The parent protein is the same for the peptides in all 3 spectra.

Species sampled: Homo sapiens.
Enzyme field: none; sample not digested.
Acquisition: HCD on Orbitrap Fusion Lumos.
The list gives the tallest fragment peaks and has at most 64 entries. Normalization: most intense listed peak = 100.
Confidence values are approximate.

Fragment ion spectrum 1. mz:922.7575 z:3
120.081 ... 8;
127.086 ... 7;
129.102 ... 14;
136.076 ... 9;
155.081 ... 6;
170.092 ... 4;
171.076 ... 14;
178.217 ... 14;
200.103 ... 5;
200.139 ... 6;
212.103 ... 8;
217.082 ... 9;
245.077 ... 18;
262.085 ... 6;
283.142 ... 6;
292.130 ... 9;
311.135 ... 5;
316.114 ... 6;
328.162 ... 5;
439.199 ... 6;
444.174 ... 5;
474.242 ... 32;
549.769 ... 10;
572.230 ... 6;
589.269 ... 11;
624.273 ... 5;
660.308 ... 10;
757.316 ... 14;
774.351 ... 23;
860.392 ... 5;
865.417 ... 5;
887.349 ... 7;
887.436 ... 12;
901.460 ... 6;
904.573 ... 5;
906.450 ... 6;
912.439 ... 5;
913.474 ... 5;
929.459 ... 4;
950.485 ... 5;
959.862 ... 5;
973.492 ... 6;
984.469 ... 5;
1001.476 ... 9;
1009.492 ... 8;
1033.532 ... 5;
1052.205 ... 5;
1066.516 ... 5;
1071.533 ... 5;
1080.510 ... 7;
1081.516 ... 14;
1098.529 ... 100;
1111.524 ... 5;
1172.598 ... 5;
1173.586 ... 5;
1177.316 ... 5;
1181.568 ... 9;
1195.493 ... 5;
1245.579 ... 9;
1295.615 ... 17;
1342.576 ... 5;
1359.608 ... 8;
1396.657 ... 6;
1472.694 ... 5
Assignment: DEAQQNAFYQVLNM(ox)PNLNADQRNG
Match confidence: 0.99
Also possible: none in contention
Explained peaks:
mz,ion
120.081,immonium F
136.076,immonium Y
200.103,internal AQ
212.103,internal PN
217.082,a2
245.077,b2
262.085,internal NM(ox)
292.130,internal YQ
316.114,b3
328.162,internal AQQ
439.199,internal FYQ
444.174,b4
474.242,y4
549.769,y10++
572.230,b5
589.269,y5
660.308,y6
757.316,b7
774.351,y7
887.349,b8-NH3
887.436,y8
1001.476,y9
1080.510,y10-H2O
1098.529,y10
1181.568,y11-CH4SO
1195.493,b10
1295.615,y12-CH4SO
1342.576,y12-NH3
1359.608,y12
1472.694,y13

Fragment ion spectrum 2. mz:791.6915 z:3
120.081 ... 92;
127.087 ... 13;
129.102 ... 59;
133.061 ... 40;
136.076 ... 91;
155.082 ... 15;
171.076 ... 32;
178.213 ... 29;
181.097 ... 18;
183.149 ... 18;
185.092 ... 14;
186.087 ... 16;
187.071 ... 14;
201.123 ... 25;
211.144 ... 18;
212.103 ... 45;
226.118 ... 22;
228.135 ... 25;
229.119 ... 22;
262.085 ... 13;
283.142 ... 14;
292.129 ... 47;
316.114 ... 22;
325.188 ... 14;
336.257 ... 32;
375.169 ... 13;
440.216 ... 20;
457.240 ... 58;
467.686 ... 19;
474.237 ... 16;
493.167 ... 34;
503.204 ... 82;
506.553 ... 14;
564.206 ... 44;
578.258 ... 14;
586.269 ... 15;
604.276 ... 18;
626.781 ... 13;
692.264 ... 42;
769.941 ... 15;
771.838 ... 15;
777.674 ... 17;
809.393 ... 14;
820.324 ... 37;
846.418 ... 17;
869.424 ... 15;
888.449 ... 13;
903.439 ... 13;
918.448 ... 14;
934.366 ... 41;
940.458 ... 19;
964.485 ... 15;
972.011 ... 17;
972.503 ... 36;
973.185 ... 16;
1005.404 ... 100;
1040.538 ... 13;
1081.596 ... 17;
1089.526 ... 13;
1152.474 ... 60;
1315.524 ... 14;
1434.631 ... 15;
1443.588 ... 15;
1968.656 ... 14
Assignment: (pyro)-QHDEAQQNAFYQVLNM(ox)PNLN
Match confidence: 0.99
Also possible: none in contention
Explained peaks:
mz,ion
120.081,immonium F
133.061,y1
136.076,immonium Y
186.087,internal NA
212.103,internal PN
228.135,y2-H2O
229.119,y2-NH3
262.085,internal NM(ox)
292.129,internal YQ
316.114,internal DEA
325.188,internal PNL
375.169,internal LNM(ox)
440.216,y4-NH3
457.240,y4
467.686,b8++
474.237,internal VLNM(ox)
493.167,b4
503.204,b9++
564.206,b5
604.276,y5
692.264,b6
771.838,b13++
820.324,b7
934.366,b8
1005.404,b9
1152.474,b10
1315.524,b11
1443.588,b12

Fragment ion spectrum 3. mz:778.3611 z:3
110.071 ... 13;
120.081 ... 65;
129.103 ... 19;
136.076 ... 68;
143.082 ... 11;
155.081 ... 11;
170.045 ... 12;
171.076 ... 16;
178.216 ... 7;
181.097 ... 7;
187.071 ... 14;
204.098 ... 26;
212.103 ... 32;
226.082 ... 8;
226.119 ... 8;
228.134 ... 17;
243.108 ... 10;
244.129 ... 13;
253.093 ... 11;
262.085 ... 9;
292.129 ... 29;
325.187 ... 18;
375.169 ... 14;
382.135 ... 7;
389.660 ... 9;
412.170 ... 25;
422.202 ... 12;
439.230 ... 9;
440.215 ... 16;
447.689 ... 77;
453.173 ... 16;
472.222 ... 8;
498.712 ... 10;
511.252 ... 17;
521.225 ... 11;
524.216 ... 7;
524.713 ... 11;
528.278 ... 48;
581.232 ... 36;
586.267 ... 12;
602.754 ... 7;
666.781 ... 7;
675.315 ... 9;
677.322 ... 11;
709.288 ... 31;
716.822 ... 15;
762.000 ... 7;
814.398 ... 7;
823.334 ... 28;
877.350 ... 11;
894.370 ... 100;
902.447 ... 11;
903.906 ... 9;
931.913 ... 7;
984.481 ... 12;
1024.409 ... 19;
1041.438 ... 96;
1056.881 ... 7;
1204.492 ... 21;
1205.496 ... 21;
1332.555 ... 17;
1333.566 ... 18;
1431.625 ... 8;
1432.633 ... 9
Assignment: HDEAQQNAFYQVLNM(ox)PNLNA
Match confidence: 0.99
Also possible: none in contention
Explained peaks:
mz,ion
110.071,immonium H
120.081,immonium F
136.076,immonium Y
187.071,y2-NH3
204.098,y2
212.103,internal PN
228.134,internal QV
243.108,internal QN
253.093,b2
262.085,internal NM(ox)
292.129,internal YQ
325.187,internal PNL
375.169,internal LNM(ox)
382.135,b3
412.170,b7++
439.230,internal PNLN
447.689,b8++
453.173,b4
472.222,internal LNM(ox)P
511.252,y5-NH3
521.225,b9++
528.278,y5
581.232,b5
602.754,b10++
666.781,b11++
675.315,y6
709.288,b6
823.334,b7
877.350,b8-NH3
894.370,b8
902.447,y8
984.481,y9-NH3
1024.409,b9-NH3
1041.438,b9
1204.492,b10
1205.496,b10 isotope
1332.555,b11
1333.566,b11 isotope
1431.625,b12
1432.633,b12 isotope

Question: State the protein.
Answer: Immunoglobulin G-binding protein A (spa, P38507, Staphylococcus aureus).

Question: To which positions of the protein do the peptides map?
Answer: QHDEAQQNAFYQVLNMPNLN (38-57), HDEAQQNAFYQVLNMPNLNA (39-58), DEAQQNAFYQVLNMPNLNADQRNG (40-63).

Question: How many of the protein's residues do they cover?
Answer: The sequence coverage is 26 of 508 residues, equal to 5%.